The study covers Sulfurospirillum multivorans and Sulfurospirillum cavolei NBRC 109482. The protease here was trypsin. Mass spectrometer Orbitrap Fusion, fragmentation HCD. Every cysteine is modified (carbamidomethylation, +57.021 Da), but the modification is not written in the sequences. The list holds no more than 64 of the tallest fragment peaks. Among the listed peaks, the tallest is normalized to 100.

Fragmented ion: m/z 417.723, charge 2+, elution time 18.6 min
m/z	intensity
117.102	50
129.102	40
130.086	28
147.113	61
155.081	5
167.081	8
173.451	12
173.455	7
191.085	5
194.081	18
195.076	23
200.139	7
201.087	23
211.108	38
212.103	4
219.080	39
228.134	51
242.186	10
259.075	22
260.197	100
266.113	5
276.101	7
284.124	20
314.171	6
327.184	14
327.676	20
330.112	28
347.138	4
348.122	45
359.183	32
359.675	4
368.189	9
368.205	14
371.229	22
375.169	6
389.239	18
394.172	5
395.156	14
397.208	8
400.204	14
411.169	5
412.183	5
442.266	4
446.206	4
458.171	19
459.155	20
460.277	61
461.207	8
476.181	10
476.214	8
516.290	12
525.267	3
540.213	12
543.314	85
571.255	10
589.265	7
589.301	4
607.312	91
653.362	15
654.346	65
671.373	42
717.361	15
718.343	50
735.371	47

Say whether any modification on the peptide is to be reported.
Yes. The peptide carries the following: oxidation on M3.

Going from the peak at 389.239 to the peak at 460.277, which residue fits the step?
The spacing of 71.038 matches alanine (A), whose residue mass is 71.037.

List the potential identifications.
VQM[Oxidation]AELK [99%]

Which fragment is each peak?
129.102 -> y1-H2O, 130.086 -> y1-NH3, 147.113 -> y1, 191.085 -> int M[Oxidation]A-CO, 200.139 -> a2, 201.087 -> int AE, 211.108 -> b2-NH3, 219.080 -> int M[Oxidation]A, 228.134 -> b2, 242.186 -> y2-H2O, 260.197 -> y2, 276.101 -> int QM[Oxidation], 314.171 -> int AEL, 330.112 -> int M[Oxidation]AE-H2O, 347.138 -> int QM[Oxidation]A, 348.122 -> int M[Oxidation]AE, 359.183 -> y6-H2O^2, 359.675 -> y6-NH3^2, 368.189 -> y6^2, 371.229 -> y3-H2O, 375.169 -> b3, 389.239 -> y3, 442.266 -> y4-H2O, 446.206 -> b4, 460.277 -> y4, 461.207 -> int M[Oxidation]AEL, 476.181 -> int QM[Oxidation]AE, 543.314 -> y5-CH4SO, 589.301 -> y5-H2O, 607.312 -> y5, 671.373 -> y6-CH4SO, 717.361 -> y6-H2O, 718.343 -> y6-NH3, 735.371 -> y6

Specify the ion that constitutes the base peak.
You are looking at y2 at m/z 260.197, which corresponds to the last 2 residues (LK), charge 1+.